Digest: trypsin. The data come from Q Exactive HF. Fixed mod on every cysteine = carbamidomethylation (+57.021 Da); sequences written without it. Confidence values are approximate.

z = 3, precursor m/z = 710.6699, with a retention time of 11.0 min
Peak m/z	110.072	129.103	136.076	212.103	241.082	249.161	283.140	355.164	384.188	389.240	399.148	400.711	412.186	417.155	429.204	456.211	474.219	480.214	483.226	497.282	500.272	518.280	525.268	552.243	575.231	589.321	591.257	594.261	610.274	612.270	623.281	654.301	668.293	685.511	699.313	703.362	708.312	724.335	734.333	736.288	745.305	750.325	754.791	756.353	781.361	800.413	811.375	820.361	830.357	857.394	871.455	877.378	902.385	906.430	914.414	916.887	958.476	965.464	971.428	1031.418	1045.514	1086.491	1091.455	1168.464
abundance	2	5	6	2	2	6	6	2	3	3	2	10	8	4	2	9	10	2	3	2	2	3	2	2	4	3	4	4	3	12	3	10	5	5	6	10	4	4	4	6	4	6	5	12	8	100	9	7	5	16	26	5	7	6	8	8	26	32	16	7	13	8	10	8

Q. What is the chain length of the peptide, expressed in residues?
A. It has 21 residues.

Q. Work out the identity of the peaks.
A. 389.240: y3, 518.280: y4, 589.321: y5, 703.362: y6, 800.413: y7, 400.711: y7^2, 871.455: y8, 958.476: y9, 1045.514: y10, 474.219: b4, 756.353: b7, 857.394: b8, 429.204: b8^2, 914.414: b9, 971.428: b10, 129.103: y1-H2O, 500.272: y4-H2O, 355.164: b3-H2O, 456.211: b4-H2O, 610.274: b6-H2O, 212.103: PN internal, 283.140: PGQ internal, 384.188: TPGQ internal, 525.268: PNAEI internal

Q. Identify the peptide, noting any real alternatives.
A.
  KDETPGQTGGNSSAPNAEIEK (confidence 99%)

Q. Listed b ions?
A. b4, b7, b8, b9 and b10.

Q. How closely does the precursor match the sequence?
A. By calculation the m/z is 710.6697, which means an error of +0.3 ppm.

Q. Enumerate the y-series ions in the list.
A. y3, y4, y5, y6, y7, y8, y9 and y10.

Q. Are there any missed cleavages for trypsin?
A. The sequence shows 1: after K1.